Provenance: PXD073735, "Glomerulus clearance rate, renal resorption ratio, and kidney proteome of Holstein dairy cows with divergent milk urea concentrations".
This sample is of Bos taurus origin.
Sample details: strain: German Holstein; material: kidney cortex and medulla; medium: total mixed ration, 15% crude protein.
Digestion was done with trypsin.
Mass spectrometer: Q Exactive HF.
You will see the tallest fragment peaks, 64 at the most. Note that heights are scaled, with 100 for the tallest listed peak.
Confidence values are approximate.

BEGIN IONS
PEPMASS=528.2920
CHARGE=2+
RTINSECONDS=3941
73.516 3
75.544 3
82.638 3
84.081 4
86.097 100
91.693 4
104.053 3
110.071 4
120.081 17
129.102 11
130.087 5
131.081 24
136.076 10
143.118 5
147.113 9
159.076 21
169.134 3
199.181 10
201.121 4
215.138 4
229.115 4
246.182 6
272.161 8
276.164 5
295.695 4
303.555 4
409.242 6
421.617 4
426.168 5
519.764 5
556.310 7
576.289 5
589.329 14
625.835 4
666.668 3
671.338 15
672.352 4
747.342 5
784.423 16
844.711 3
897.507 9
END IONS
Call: SALLDFYVK
Confidence: confident, 99%
Modifications: none
Elemental formula: C51H78N10O14
Theoretical neutral mass: 1054.5699 Da
Backbone bonds with an ion: 7 of 8
Species: Bos taurus
Stretches of unproven order: S1-A2
Fragment annotation:
* 84.081 = K-NH3 immonium
* 86.097 = L/I immonium
* 120.081 = F immonium
* 129.102 = y1-H2O
* 130.087 = y1-NH3
* 131.081 = a2
* 136.076 = Y immonium
* 147.113 = y1
* 159.076 = b2
* 246.182 = y2
* 272.161 = b3
* 409.242 = y3
* 426.168 = DFY internal
* 556.310 = y4
* 671.338 = y5
* 784.423 = y6
* 897.507 = y7